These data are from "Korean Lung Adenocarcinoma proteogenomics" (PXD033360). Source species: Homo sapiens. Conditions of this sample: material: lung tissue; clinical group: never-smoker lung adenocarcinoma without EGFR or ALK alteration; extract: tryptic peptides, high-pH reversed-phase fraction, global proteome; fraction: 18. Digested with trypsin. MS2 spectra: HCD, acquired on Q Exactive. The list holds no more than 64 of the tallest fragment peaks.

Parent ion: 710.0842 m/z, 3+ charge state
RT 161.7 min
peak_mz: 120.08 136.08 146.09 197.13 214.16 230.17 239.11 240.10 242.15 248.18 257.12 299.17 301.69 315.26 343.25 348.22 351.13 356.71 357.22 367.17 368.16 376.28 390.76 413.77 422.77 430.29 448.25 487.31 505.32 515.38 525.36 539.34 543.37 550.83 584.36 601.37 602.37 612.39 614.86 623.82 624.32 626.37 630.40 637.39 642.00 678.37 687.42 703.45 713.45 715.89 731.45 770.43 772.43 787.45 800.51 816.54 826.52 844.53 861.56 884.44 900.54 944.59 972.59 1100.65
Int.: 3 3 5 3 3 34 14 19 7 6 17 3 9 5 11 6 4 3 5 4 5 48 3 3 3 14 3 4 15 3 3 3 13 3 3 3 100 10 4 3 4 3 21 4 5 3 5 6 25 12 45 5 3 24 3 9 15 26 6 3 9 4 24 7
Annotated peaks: 376.28 y1 +K[TMT6plex] | 505.32 y2 +E | 602.37 y3 +P | 301.69 y3^2 | 787.45 y5 +GQ | 900.54 y6 +L | 343.25 b1 +[TMT6plex]-I | 430.29 b2 +S | 543.37 b3 +L | 630.40 b4 +S | 731.45 b5 +T | 844.53 b6 +L | 972.59 b7 +Q | 1100.65 b8 +Q | 487.31 y2-18 | 584.36 y3-18 | 356.71 y4-18^2 | 770.43 y5-17 | 525.36 b3-18 | 612.39 b4-18 | 713.45 b5-18 | 826.52 b6-18 | 315.26 a1 | 515.38 a3 | 703.45 a5 | 816.54 a6 | 944.59 a7 | 214.16 internal LQ-28 | 242.15 internal LQ | 257.12 internal QQ | 299.17 internal QLG | 230.17 intact tag
First choice: [TMT6plex]-ISLSTLQQQLGQPEK[TMT6plex] [very strong, 99%]
Modifications: a TMT 6/10/11-plex tag on the N-terminus and a TMT 6/10/11-plex tag on K15 | Calculated monoisotopic mass: 2127.2305 Da | Intensity explained: 77% | Cleavages seen: 13 of 14 | From protein: General transcription factor 3C polypeptide 3 (GTF3C3, Q9Y5Q9) | Protein positions: 494-508 | Organism: Homo sapiens | Neutral mass: 2127.231 Da | Residues whose order the peaks leave open: G11-Q12